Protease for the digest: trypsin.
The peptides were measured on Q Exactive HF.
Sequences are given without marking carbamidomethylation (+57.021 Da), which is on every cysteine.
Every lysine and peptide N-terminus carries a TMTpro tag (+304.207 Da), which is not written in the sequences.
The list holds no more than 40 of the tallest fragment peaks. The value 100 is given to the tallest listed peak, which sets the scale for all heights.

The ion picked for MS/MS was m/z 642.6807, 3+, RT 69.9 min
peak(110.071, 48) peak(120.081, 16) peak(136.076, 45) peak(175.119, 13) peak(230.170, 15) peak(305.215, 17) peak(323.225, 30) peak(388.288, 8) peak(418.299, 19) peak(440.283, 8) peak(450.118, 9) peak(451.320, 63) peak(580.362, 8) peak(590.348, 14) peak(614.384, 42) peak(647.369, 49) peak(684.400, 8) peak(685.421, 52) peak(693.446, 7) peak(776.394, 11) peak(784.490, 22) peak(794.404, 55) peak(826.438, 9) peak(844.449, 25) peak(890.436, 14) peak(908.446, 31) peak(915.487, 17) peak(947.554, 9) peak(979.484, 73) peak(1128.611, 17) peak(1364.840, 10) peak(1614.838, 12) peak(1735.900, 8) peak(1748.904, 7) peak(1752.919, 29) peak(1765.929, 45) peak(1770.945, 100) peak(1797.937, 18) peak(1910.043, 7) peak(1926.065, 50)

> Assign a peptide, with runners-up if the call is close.
IGDGM[+15.9949]NAYVAYK
Reliability: 0.99
Also possible: none close

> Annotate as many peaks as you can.
451.320 [y1], 614.384 [y2], 685.421 [y3], 784.490 [y4], 947.554 [y5], 418.299 [b1], 590.348 [b3], 647.369 [b4], 794.404 [b5], 908.446 [b6], 979.484 [b7], 776.394 [b5-H2O], 844.449 [b6-CH4SO], 890.436 [b6-H2O], 915.487 [b7-CH4SO], 136.076 [imm Y], 305.215 [tag ion]

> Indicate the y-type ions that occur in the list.
y1, y2, y3, y4 and y5.

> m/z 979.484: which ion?
m/z 979.484, ion b7, the first 7 residues (IGDGMNA), charge 1+.

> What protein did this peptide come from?
Sorting nexin-1 (Snx1, Q99N27), residues 155 to 166.

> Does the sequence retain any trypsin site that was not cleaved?
It has none.